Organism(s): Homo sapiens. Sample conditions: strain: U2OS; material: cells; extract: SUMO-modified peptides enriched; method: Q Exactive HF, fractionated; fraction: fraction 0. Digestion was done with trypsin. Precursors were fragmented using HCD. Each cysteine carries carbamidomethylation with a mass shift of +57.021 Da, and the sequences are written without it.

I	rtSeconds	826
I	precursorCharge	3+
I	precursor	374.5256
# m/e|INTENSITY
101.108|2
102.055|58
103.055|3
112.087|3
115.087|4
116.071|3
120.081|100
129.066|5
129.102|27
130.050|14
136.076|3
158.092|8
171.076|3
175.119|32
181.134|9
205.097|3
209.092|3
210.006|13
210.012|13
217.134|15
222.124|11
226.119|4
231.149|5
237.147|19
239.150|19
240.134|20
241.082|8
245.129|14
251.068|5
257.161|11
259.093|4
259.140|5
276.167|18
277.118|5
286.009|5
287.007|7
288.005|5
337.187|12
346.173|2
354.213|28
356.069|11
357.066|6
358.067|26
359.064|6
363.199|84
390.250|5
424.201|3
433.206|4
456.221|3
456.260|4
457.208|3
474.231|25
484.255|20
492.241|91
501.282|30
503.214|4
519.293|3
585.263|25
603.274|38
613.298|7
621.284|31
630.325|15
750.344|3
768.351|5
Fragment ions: 101.108 a1 | 102.055 imm(E) | 112.087 imm(R-NH3) | 120.081 b2-H2O^2 | 158.092 y1-NH3 | 175.119 y1 | 217.134 internal PF-CO | 226.119 internal QP | 239.150 b2-H2O | 240.134 b2-NH3 | 241.082 internal EE-H2O | 245.129 internal PF | 257.161 b2 | 259.093 internal EE | 259.140 y2-NH3 | 276.167 y2 | 277.118 internal FE | 337.187 b3-NH3 | 346.173 y3-NH3 | 354.213 b3 | 363.199 y3 | 424.201 y7-H2O^2 | 433.206 y7^2 | 474.231 b8^2 | 484.255 b4-NH3 | 492.241 y4 | 501.282 b4 | 503.214 internal PFEE | 603.274 y5-H2O | 613.298 b5-NH3 | 621.284 y5 | 630.325 b5 | 750.344 y6-H2O | 768.351 y6
Assignment: KQPFEESTR [confident]
PTMs: none
Error: +3.3 ppm
Matched intensity: 74%
Backbone bonds with an ion: 7 of 8
Stretches of unproven order: K1-Q2